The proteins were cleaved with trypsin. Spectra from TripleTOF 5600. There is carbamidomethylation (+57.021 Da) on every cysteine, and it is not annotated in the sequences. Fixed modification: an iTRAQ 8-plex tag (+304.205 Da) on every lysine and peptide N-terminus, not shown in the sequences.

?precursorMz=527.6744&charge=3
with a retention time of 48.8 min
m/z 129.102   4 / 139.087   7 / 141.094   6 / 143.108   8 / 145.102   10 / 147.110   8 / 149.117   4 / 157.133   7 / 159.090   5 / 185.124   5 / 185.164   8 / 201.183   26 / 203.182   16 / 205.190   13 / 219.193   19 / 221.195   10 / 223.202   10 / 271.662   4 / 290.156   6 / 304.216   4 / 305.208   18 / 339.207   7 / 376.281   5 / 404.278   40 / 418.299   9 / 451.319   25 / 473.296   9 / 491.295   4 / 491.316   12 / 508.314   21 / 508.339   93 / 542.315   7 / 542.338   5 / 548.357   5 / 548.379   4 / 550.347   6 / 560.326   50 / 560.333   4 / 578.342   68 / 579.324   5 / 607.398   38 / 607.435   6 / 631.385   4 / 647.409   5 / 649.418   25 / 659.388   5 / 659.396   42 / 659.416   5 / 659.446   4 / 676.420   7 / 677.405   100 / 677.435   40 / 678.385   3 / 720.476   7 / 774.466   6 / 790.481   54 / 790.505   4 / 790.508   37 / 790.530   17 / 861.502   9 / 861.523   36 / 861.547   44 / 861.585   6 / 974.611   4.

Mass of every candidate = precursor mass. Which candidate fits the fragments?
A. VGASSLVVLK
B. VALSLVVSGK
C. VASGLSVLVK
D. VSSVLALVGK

D = VSSVLALVGK. Match counts for b and y ions: 2 for A, 3 for B, 2 for C and 10 for D.

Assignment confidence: firm
Annotated peaks:
* 305.208 = intact tag
* 376.281 = a1
* 404.278 = b1
* 451.319 = y1
* 473.296 = b2-H2O
* 491.316 = b2
* 508.339 = y2
* 550.347 = a3
* 560.333 = b3-H2O
* 578.342 = b3
* 607.398 = y3
* 649.418 = a4
* 659.396 = b4-H2O
* 677.405 = b4
* 720.476 = y4
* 790.505 = b5
* 861.523 = b6
* 974.611 = b7